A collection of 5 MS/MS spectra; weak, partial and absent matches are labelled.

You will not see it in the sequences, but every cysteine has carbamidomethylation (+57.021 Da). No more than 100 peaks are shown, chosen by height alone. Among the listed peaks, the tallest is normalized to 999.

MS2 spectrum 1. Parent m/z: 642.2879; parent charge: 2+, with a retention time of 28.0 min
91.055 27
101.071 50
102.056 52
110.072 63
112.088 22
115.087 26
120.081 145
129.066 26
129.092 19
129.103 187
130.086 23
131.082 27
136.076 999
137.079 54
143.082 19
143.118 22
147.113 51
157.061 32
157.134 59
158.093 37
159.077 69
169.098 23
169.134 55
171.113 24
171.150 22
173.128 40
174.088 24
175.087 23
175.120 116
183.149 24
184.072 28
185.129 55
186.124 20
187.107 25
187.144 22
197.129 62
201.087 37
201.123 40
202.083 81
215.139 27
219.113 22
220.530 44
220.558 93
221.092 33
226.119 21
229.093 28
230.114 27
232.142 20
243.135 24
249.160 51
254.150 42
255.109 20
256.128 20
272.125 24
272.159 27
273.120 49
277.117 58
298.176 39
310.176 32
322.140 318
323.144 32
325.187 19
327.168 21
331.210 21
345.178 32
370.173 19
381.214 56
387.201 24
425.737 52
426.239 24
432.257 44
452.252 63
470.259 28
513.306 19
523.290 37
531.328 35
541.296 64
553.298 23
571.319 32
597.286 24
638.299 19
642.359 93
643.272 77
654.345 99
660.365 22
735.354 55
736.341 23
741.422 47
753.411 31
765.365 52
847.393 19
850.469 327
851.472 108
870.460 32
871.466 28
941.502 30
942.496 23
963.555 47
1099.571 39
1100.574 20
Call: NSAFEPASMMAK 0.60
Peak annotations:
102.056,Imm-E
120.081,Imm-F
129.103,y1-H2O
130.086,y1-NH3
147.113,y1
174.088,a2
184.072,b2-H2O
201.123,y2-NH3
202.083,b2
255.109,b3-H2O
273.120,b3
638.299,y6
735.354,y7

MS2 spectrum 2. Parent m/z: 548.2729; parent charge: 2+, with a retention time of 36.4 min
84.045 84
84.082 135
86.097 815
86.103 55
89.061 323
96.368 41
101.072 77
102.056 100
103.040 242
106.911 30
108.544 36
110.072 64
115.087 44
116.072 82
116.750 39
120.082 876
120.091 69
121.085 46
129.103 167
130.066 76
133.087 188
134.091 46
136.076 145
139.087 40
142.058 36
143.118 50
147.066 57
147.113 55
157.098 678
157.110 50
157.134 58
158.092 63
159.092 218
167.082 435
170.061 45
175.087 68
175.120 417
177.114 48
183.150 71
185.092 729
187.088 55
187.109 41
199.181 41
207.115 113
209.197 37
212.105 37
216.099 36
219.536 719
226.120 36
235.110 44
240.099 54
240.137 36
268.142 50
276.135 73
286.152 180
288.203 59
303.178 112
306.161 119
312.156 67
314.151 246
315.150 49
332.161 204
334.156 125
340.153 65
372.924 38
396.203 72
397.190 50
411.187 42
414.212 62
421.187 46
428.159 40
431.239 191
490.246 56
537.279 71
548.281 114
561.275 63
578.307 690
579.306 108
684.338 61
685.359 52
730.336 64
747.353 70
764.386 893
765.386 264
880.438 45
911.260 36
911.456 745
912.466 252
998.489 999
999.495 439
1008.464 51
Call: PSFWFQQR 0.99
Peak annotations:
84.045,Imm-Q-NH3
101.072,Imm-Q
120.082,Imm-F
121.085,Imm-F 13C
157.098,a2
157.110,y1-H2O
158.092,y1-NH3
159.092,Imm-W
167.082,b2-H2O
175.120,y1
185.092,b2
207.115,internal SF-CO
235.110,internal SF
276.135,internal FQ
286.152,y2-NH3
303.178,y2
306.161,internal FW-CO
314.151,b3-H2O
332.161,b3
334.156,internal FW
414.212,y3-NH3
421.187,internal SFW
431.239,y3
561.275,y4-NH3
578.307,y4
579.306,y4 13C
747.353,y5-NH3
764.386,y5
765.386,y5 13C
911.456,y6
912.466,y6 13C
998.489,y7
999.495,y7 13C

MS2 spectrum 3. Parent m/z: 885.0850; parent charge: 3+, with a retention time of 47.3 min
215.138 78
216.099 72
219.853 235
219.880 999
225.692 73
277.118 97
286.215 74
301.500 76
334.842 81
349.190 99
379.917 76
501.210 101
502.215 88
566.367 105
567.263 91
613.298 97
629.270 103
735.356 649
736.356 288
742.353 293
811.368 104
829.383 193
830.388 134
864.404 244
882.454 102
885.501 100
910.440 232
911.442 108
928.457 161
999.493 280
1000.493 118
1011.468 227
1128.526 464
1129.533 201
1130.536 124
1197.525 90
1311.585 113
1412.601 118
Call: AYHEQLSVAEITNS[Formyl]AFEPASMMAK 0.80; AYHEQLSVAEIT[Formyl]NSAFEPASMMAK 0.05
Peak annotations under the best match:
215.138,internal IT
216.099,internal TN
277.118,internal FE
349.190,y3
501.210,b4
567.263,y5
629.270,b5
735.356,y7
736.356,y7 13C
742.353,b6
811.368,b7-H2O
829.383,b7
830.388,b7 13C
864.404,y8
910.440,b8-H2O
911.442,b8-H2O 13C
928.457,b8
999.493,b9
1000.493,b9 13C
1011.468,y9
1128.526,b10
1129.533,b10 13C
1130.536,b10 13C2
1197.525,y11
1311.585,y12
1412.601,y13

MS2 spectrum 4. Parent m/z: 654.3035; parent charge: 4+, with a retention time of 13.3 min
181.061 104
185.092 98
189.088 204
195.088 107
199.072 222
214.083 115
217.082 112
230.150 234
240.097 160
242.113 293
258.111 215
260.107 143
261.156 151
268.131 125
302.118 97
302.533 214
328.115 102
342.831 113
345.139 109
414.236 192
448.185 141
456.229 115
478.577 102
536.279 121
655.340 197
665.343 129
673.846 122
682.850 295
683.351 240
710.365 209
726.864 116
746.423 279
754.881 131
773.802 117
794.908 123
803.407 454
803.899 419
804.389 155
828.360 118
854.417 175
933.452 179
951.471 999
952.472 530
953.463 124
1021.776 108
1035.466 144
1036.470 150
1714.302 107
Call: TSMQESSEQPGSPSTKPGSPSGHANK via the M+1 peak 0.90
Peak annotations:
185.092,internal SP
189.088,b2
195.088,internal GH
199.072,internal ES-H2O
217.082,internal ES
230.150,internal TK
240.097,internal QE-H2O
242.113,internal PGS
258.111,internal QE
260.107,internal MQ
261.156,y2
302.118,b3-H2O
414.236,internal PSTK
448.185,b4
673.846,y14-H2O^2
682.850,y14^2
683.351,y14^2 13C
710.365,y7
754.881,y16^2
803.407,y17^2
854.417,y9
933.452,y10-H2O
951.471,y10
952.472,y10 13C
1035.466,b21-H2O^2

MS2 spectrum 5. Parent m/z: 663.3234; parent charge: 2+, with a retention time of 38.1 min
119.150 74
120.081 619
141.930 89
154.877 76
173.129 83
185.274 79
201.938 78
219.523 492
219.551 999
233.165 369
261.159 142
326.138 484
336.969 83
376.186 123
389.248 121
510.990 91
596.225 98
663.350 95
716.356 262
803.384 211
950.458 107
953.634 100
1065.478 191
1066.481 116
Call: FLDFSPDDTLR 0.99
Peak annotations:
120.081,Imm-F
233.165,a2
261.159,b2
376.186,b3
389.248,y3
716.356,y6
803.384,y7
950.458,y8
1065.478,y9
1066.481,y9 13C

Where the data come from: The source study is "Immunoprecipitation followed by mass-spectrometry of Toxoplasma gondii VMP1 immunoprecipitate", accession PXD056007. Sample origin: Toxoplasma gondii RH. Recorded for this sample: strain: RH TIR1; material: tachyzoites grown in human foreskin fibroblasts; genotype: VMP1 auxin-inducible degron, HA-tagged; treatment: no auxin (IAA); time: 48 h post-infection; extract: anti-HA immunoprecipitate. Proteolysis: trypsin. Fragment spectra were generated by HCD and measured on Q Exactive HF.